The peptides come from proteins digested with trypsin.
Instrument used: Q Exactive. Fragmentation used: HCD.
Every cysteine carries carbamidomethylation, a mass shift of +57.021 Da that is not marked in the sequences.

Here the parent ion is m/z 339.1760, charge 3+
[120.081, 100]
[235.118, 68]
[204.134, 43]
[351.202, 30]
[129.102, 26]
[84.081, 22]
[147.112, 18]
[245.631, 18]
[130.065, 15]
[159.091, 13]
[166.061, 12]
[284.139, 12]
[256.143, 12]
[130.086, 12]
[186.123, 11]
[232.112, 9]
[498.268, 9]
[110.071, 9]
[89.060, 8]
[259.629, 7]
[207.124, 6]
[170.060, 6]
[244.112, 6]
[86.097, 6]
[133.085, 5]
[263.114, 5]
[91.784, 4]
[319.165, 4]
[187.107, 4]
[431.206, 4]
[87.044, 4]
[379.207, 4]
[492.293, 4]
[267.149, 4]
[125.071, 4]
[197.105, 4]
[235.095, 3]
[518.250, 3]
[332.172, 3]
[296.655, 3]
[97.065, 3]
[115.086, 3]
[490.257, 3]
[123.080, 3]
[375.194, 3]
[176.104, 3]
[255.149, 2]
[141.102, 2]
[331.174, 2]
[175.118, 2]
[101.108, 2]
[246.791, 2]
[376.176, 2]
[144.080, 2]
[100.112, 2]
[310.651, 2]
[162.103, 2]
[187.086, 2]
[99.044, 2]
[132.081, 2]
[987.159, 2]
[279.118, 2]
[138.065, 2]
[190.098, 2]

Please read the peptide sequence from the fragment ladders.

Converting the precursor at m/z 339.1760 (3+) to neutral mass gives 1014.506 Da.

y ladder as read from the C-terminus, with water plus a proton (19.018) as the base:
y1 147.112: +128.094 = K
y2 204.134: +57.022 = G
y3 351.202: +147.068 = F
y4 498.268: +147.066 = F
Gap between the last y ion and the whole peptide (MH+): 517.25 = a gap that this step does not resolve

The b series goes from the N-terminus, and its starting value is a proton (1.007):
b2 235.118: +234.111 = a gap, perhaps A + Y, or F + S, or H + P
b3 332.172: +97.054 = P
b4 518.250: +186.078 = W

Putting the steps together: {234.111}PWFFGK. This is not a full sequence.

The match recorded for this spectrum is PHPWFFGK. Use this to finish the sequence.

234.111: PH, 234.112 by calculation
Total: 1014.508 Da calculated, 1014.506 Da from the precursor.

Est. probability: 99%
Identified fragments: 147.112 [y1], 204.134 [y2], 351.202 [y3], 176.104 [y3 2+], 498.268 [y4], 235.118 [b2], 332.172 [b3], 518.250 [b4], 259.629 [b4 2+], 129.102 [y1-H2O], 130.086 [y1-NH3], 186.123 [y2-H2O], 187.107 [y2-NH3], 207.124 [a2], 490.257 [a4], 256.143 [internal PW-CO], 284.139 [internal PW], 431.206 [internal PWF], 84.081 [K-NH3 immonium], 101.108 [K immonium], 110.071 [H immonium], 120.081 [F immonium], 159.091 [W immonium]